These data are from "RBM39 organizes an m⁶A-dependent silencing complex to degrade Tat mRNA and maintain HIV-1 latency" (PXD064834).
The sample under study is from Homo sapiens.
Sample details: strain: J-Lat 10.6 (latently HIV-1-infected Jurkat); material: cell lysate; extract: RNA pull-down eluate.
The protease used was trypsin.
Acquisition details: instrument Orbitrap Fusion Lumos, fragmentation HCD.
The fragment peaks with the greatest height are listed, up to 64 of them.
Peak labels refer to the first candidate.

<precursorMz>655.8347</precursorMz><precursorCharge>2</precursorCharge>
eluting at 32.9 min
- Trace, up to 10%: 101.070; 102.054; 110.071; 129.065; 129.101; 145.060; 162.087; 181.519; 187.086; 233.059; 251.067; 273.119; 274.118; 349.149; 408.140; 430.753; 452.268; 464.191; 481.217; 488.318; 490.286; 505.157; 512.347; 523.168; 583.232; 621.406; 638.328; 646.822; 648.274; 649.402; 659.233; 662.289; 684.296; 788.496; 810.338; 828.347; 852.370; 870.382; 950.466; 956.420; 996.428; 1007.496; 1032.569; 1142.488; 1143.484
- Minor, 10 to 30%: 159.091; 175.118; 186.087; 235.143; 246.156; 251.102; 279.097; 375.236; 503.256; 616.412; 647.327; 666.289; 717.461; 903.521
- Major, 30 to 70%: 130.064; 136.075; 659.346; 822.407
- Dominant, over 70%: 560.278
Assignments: y1 (175.118); y3 (375.236); y4 (488.318); y5 (616.412); y6 (717.461); y7 (788.496); y8 (903.521); y8(2+) (452.268); y9 (1032.569); b2 (279.097); b3 (408.140); b4 (523.168); b4-18 (505.157); a2 (251.102); precursor-18(2+) (646.822); precursor-17(2+) (647.327); Imm-E (102.054); Imm-Y (136.075)
Top candidate: (fo)-SYEDATKITVR
Reliability: low, 45%
Also possible: S(fo)YEDATKITVR, very low, 35%
From protein: Replication protein A 70 kDa DNA-binding subunit (RPA1, P27694)
Location: 325-335
Taxon: Homo sapiens